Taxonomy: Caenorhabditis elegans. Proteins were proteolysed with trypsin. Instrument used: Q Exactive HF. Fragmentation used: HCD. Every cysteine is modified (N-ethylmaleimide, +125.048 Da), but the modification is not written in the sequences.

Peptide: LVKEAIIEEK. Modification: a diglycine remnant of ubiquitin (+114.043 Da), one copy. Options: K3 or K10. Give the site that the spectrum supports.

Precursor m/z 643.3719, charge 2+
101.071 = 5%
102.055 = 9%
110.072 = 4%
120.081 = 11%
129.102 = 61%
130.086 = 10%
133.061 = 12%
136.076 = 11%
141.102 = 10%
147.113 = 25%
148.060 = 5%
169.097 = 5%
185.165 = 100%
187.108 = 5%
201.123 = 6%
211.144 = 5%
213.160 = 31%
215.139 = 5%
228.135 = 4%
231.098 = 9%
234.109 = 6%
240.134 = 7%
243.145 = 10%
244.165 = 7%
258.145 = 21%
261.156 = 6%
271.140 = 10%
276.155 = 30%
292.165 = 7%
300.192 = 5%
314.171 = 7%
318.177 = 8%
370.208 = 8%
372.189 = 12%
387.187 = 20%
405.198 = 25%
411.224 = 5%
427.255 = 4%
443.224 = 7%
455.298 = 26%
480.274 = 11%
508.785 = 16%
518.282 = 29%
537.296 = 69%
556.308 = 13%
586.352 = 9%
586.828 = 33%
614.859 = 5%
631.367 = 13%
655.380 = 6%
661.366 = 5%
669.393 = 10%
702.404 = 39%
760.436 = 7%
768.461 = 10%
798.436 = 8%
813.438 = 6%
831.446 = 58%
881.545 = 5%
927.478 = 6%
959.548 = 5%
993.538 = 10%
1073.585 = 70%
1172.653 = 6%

Assigned site K3: LVK[GG]EAIIEEK. The observation of y2 at 276.155, y6 at 702.404 and y7 at 831.446 is consistent with K3 and inconsistent with K10.

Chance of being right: 99%
Peak labels:
102.055  imm E
129.102  y1-18
130.086  y1-17
147.113  y1
185.165  a2
213.160  b2
258.145  y2-18
276.155  y2
314.171  internal EAI
372.189  internal K[GG]E
387.187  y3-18
405.198  y3
427.255  internal EAII
443.224  internal K[GG]EA
455.298  b3
518.282  y4
537.296  y8^2
556.308  internal K[GG]EAI
586.828  y9^2
631.367  y5
655.380  b5
702.404  y6
768.461  b6
813.438  y7-18
831.446  y7
881.545  b7
1073.585  y8
1172.653  y9